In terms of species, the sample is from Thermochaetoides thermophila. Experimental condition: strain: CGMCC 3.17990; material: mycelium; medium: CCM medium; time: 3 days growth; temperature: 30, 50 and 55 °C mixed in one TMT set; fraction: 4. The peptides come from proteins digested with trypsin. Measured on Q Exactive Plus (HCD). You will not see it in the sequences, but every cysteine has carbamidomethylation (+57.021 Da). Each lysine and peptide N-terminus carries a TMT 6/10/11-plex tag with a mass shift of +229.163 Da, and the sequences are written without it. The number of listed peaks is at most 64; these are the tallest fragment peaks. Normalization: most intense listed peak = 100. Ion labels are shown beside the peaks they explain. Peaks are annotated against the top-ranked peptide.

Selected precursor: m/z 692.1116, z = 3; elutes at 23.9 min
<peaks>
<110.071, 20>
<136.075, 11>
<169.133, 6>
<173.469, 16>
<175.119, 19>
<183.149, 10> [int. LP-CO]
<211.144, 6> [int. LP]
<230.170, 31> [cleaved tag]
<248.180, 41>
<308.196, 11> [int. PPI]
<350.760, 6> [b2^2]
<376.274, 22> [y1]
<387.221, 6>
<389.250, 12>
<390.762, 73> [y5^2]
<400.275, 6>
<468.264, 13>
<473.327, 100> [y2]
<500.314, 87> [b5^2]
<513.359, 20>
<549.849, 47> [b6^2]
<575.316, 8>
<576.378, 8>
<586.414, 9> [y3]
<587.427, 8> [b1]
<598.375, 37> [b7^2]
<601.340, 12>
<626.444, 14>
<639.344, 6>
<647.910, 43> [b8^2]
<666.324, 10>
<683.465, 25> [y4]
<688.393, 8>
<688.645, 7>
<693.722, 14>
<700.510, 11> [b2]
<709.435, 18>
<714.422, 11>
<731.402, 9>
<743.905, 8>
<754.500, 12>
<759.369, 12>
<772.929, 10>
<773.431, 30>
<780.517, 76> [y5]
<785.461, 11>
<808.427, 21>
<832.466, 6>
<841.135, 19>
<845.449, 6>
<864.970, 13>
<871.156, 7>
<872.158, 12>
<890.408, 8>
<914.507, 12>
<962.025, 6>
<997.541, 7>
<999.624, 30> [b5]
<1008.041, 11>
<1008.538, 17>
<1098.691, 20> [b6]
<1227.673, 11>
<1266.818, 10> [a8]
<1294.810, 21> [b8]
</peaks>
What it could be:
  KLPSDVPVPPIPK (confidence 0.99)
Elemental formula: C90[13C]12H171N18[15N]3O23
Theoretical neutral mass: 2073.3170 Da
Error: -2.0 ppm
From protein: Uncharacterized protein (CTHT_0010220, G0S0J3)
Protein's organism: Chaetomium thermophilum
Neutral mass: 2073.313 Da